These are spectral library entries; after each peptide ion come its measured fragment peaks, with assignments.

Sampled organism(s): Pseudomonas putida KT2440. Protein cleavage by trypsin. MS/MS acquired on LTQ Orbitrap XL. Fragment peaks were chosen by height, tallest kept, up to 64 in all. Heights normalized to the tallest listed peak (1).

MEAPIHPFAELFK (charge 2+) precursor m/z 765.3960
[120.080,1.00] (imm(F))
[851.463,0.99] (y7)
[129.102,0.94] (y1-H2O)
[136.075,0.78]
[110.071,0.65] (imm(H))
[1021.608,0.58]
[261.089,0.55] (b2)
[210.024,0.45]
[147.113,0.45] (y1)
[626.396,0.28]
[175.118,0.26]
[635.851,0.24] (y11++ isotope)
[130.086,0.23] (y1-NH3)
[294.179,0.17] (y2)
[988.529,0.17] (y8)
[233.094,0.17] (a2)
[173.128,0.16]
[635.348,0.16] (y11++)
[599.837,0.16] (y10++)
[288.204,0.15]
[494.765,0.14] (y8++)
[213.159,0.14]
[332.126,0.13] (b3)
[201.122,0.08]
[185.164,0.08]
[246.155,0.07]
[183.149,0.07]
[201.087,0.07] (EA internal)
[1198.657,0.07] (y10)
Probability: 99%

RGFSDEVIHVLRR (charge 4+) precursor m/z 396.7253
[340.719,1.00] (y5++)
[563.256,0.86] (b5)
[446.796,0.83] (y7++)
[120.081,0.63] (imm(F))
[175.119,0.58] (y1)
[361.197,0.52] (b3)
[692.296,0.46] (b6)
[511.318,0.43] (y8++)
[333.203,0.33] (a3)
[110.071,0.25] (imm(H))
[502.310,0.25] (y8-H2O++)
[251.150,0.23] (IH internal)
[332.204,0.23] (y5-NH3++)
[448.229,0.14] (b4)
[430.219,0.14] (b4-H2O)
[568.832,0.13] (y9++)
[269.108,0.13]
[129.102,0.12]
[214.129,0.11] (b2)
Probability: 99%

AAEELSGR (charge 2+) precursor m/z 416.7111
[175.119,1.00] (y1)
[115.087,0.97] (a2)
[143.081,0.80] (b2)
[129.102,0.63]
[86.097,0.61] (imm(L/I))
[319.173,0.56] (y3)
[690.336,0.56] (y6)
[143.118,0.56]
[432.255,0.49] (y4)
[561.297,0.47] (y5)
[120.081,0.47]
[84.082,0.27]
[102.055,0.22] (imm(E))
[371.225,0.19]
[72.081,0.19]
[232.140,0.18] (y2)
[661.302,0.14]
[67.492,0.13]
[110.072,0.11]
[201.087,0.10] (AE internal)
[70.066,0.05]
[136.075,0.05]
Probability: 99%

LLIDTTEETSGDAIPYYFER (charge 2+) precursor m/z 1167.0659
[874.410,1.00] (y6)
[1418.659,0.18] (y12)
[227.176,0.14] (b2)
[299.172,0.13]
[1317.614,0.13] (y11)
[1230.582,0.12] (y10)
[1547.700,0.11] (y13)
[228.135,0.11]
[1676.718,0.09] (y14)
[1058.524,0.09] (y8)
[1777.779,0.08] (y15)
[451.230,0.07] (y3)
[1189.619,0.05]
[199.181,0.05] (a2)
[1656.838,0.04]
[987.502,0.04] (y7)
[1464.249,0.03]
[1350.201,0.03]
[1878.833,0.03] (y16)
[1190.607,0.02]
[1257.151,0.02]
[614.288,0.01] (y4)
[1993.897,0.01] (y17)
[1173.537,0.01] (y9)
Probability: 99%